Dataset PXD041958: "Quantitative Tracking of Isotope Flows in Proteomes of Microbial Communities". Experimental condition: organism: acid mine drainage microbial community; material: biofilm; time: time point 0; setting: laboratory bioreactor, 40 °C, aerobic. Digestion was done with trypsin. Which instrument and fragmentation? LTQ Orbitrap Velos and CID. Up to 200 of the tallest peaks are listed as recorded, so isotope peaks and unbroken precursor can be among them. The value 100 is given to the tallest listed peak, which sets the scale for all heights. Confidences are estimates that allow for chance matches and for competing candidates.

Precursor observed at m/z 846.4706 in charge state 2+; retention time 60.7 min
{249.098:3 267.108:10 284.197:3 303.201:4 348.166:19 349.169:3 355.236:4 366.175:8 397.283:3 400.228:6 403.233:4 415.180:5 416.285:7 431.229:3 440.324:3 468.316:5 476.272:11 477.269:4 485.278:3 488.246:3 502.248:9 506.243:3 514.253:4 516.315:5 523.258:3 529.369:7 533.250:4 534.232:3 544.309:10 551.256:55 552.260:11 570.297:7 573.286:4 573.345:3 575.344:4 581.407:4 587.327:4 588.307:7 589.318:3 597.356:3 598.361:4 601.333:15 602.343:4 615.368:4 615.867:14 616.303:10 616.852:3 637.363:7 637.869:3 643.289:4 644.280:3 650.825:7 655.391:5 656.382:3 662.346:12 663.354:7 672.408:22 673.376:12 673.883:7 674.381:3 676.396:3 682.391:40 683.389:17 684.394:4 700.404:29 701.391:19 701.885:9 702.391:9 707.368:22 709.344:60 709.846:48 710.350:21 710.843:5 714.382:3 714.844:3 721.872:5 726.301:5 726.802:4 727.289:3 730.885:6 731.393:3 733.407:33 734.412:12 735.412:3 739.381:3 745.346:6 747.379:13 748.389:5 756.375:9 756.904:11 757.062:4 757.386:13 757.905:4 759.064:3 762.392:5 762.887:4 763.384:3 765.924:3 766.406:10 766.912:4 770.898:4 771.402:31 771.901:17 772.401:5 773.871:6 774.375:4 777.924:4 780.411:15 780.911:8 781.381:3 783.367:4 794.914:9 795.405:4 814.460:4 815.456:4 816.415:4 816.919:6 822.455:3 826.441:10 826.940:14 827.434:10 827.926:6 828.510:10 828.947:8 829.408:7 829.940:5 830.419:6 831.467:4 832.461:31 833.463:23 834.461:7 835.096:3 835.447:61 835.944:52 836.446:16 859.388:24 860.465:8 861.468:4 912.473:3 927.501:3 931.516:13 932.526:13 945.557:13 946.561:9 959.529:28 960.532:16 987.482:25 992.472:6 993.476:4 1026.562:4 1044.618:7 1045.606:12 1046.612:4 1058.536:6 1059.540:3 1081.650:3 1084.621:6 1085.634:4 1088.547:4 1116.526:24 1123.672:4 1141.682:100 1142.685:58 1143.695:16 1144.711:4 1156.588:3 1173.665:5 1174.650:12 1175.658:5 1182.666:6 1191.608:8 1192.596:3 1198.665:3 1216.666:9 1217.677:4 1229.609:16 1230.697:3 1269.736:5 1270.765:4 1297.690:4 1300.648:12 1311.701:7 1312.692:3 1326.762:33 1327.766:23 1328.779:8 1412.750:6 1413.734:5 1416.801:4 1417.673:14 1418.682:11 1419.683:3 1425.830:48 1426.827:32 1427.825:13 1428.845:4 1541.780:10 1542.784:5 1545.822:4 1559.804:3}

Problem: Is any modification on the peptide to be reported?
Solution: Yes, as follows: deamidation on Q2.

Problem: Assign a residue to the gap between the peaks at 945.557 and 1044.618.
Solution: That is a gap of 99.061, so it matches valine (V) (residue mass 99.068).

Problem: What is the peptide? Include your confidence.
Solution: HQ[+0.9840]VGQPVLVGTVSIEK (confidence 0.98)

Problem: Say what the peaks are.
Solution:
- y11, 1141.682
- y11 isotope, 1142.685
- b5, 551.256
- y14, 1425.830
- y13, 1326.762
- y7, 733.407
- y14 isotope, 1426.827
- y8, 832.461
- b9, 959.529
- y8 isotope, 833.463
- y13 isotope, 1327.766
- b3-H2O, 348.166
- y11 2nd isotope, 1143.695
- b9 isotope, 960.532
- b7, 747.379
- y14 2nd isotope, 1427.825
- y9, 945.557
- y7 isotope, 734.412
- b5 isotope, 552.260
- y4, 476.272
- b2, 267.108
- b12, 1216.666
- y9 isotope, 946.561
- b8, 860.465
- y13 2nd isotope, 1328.779
- b3, 366.175
- y10, 1044.618
- y8 2nd isotope, 834.461
- y12, 1269.736
- b7 isotope, 748.389
- b15, 1545.822
- b8 isotope, 861.468
- b5-H2O, 533.250
- y5, 575.344
- b14, 1416.801
- b12 isotope, 1217.677
- y11-H2O, 1123.672
- y8-NH3, 815.456
- y8-H2O, 814.460
- y7 2nd isotope, 735.412
- b3-H2O isotope, 349.169
- b2-H2O, 249.098
- b5-NH3, 534.232
- a5, 523.258
- y6, 676.396
- b12-H2O, 1198.665

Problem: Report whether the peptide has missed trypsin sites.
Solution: None present.

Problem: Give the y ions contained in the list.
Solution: y4, y5, y6, y7, y8, y9, y10, y11, y12, y13 and y14.